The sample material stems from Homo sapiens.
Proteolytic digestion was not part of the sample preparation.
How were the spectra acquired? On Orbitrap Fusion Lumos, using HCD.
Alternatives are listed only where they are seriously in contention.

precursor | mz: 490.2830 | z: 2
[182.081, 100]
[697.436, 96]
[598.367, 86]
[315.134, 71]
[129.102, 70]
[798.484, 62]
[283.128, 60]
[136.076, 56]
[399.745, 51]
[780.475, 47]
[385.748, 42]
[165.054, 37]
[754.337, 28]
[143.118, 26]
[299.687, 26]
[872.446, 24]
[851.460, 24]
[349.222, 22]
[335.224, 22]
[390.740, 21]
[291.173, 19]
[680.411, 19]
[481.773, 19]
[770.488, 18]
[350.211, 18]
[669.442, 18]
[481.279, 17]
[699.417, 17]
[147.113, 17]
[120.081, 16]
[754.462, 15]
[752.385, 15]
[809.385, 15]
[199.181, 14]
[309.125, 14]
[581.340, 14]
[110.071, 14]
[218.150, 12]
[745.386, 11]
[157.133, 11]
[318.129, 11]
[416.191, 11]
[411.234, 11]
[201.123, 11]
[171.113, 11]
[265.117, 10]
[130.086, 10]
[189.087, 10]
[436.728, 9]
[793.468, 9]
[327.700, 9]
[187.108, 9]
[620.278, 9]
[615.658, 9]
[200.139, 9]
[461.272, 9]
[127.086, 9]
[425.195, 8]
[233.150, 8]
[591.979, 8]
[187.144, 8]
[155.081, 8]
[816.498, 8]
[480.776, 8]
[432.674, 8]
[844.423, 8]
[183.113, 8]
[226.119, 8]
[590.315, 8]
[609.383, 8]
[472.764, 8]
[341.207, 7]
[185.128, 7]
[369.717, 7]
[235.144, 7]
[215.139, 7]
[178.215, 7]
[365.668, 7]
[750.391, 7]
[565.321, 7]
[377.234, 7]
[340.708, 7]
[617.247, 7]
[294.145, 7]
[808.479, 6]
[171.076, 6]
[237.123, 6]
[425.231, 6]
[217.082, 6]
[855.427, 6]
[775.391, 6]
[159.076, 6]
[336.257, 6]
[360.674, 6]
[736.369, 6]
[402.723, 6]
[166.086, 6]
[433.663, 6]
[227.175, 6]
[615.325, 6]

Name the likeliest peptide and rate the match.
KVRVDVTY [high]

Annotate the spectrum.
136.076 = immonium Y, 182.081 = y1+, 183.113 = int(VT-H2O), 201.123 = int(VT), 265.117 = y2-H2O+, 283.128 = y2+, 291.173 = b5-NH3++, 299.687 = b5++, 340.708 = b6-NH3++, 349.222 = b6++, 390.740 = b7-H2O++, 399.745 = b7++, 481.279 = p-H2O++, 481.773 = p-NH3++, 581.340 = b5-NH3+, 598.367 = b5+, 669.442 = a6+, 680.411 = b6-NH3+, 697.436 = b6+, 770.488 = a7+, 780.475 = b7-H2O+, 798.484 = b7+, 851.460 = y7+

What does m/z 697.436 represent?
For m/z 697.436, the assignment is b6+: the first 6 residues (KVRVDV), charge 1+.